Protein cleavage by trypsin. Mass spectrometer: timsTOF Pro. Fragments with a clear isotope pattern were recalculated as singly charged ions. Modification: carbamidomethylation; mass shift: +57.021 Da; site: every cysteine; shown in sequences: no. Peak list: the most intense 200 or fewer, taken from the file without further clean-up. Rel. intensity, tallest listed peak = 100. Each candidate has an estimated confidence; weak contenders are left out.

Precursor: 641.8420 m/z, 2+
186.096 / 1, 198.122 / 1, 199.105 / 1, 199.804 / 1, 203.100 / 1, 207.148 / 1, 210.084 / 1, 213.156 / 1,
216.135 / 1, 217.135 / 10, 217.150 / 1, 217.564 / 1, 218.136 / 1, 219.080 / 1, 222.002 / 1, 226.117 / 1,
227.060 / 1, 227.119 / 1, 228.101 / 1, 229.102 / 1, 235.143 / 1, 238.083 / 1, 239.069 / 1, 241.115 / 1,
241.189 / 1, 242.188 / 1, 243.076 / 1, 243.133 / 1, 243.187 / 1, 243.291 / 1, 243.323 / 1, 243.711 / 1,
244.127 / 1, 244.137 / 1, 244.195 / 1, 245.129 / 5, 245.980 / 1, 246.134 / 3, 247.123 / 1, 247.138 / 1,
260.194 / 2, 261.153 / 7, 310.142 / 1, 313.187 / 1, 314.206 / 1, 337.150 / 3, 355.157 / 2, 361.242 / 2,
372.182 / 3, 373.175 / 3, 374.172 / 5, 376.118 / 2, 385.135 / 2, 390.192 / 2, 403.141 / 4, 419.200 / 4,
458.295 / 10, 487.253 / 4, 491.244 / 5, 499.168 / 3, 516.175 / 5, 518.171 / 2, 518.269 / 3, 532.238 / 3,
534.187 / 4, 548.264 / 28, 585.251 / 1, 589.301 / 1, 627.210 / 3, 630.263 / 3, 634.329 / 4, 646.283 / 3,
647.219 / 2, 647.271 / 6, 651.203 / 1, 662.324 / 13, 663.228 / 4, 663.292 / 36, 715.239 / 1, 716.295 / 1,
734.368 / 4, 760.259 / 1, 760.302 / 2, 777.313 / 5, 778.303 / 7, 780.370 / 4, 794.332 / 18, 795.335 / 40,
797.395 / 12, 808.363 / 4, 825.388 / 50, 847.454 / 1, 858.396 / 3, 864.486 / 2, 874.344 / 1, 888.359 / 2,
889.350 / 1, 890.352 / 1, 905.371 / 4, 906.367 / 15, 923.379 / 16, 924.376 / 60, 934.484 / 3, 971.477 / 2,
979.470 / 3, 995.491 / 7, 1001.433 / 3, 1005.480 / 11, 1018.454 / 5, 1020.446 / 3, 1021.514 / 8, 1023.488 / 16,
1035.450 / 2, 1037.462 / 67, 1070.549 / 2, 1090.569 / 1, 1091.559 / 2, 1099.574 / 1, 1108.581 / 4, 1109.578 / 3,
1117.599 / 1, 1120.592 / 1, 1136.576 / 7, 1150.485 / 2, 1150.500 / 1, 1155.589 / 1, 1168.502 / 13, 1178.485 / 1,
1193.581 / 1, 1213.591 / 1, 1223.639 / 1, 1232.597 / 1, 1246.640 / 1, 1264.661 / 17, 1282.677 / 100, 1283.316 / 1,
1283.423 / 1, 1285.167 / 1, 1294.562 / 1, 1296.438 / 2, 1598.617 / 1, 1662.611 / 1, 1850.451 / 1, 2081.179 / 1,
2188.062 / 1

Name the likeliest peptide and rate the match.
RFDVSGYPTLK, 0.99

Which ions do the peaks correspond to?
260.194 (y2), 361.242 (y3), 458.295 (y4), 864.486 (y8), 419.200 (b3), 518.269 (b4), 662.324 (b6), 825.388 (b7), 1023.488 (b9), 1136.576 (b10), 847.454 (y8-NH3), 1108.581 (y10-H2O), 808.363 (b7-NH3), 1005.480 (b9-H2O), 634.329 (a6), 797.395 (a7), 995.491 (a9), 1282.677 (p), 1109.578 (y10-H2O iso1)

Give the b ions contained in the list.
b3, b4, b6, b7, b9 and b10.

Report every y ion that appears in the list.
y2, y3, y4 and y8.

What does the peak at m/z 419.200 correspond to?
Peak m/z 419.200 -> b3: the first 3 residues (RFD), charge 1+.

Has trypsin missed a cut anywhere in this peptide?
Missed cleavages: 1; C-terminal to R1.